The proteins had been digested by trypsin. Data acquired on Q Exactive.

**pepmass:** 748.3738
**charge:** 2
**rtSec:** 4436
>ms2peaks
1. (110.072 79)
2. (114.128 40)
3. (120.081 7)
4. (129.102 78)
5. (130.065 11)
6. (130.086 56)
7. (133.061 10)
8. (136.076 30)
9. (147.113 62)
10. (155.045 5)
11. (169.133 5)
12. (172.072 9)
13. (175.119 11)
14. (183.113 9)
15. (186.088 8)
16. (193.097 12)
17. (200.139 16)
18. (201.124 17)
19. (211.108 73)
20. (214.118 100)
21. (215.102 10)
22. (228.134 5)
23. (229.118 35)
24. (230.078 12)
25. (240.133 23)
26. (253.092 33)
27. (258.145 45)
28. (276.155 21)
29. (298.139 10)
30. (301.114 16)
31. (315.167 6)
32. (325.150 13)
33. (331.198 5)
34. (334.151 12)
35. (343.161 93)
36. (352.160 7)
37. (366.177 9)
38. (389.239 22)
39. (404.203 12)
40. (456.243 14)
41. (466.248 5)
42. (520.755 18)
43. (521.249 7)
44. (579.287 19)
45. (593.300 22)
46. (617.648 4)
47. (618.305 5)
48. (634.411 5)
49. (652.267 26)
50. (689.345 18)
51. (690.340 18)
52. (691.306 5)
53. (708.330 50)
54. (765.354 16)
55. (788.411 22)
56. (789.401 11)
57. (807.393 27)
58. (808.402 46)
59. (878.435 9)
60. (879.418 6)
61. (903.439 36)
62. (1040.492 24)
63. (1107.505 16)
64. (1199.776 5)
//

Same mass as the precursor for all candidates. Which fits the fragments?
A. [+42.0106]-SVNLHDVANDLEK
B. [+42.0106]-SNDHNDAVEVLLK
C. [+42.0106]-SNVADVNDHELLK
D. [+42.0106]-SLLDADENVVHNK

Candidate A, [+42.0106]-SVNLHDVANDLEK. Matched b and y ions stand at 18 for A, 1 for B, 2 for C and 2 for D.

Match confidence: almost certain
Assignments:
110.072	immonium H
129.102	y1-H2O
130.086	y1-NH3
147.113	y1
186.088	internal AN
200.139	internal NL-CO
201.124	a2
211.108	b2-H2O
214.118	internal VN
215.102	internal DV
228.134	internal NL
229.118	b2
230.078	internal ND
253.092	internal HD
258.145	y2-H2O
276.155	y2
301.114	internal AND
315.167	a3
325.150	b3-H2O
343.161	b3
352.160	internal HDV
366.177	internal LHD
389.239	y3
404.203	b7++
456.243	b4
520.755	y9++
593.300	b5
618.305	y5
689.345	y6
691.306	b6-NH3
708.330	b6
788.411	y7
807.393	b7
878.435	b8
903.439	y8
1040.492	y9
1107.505	b10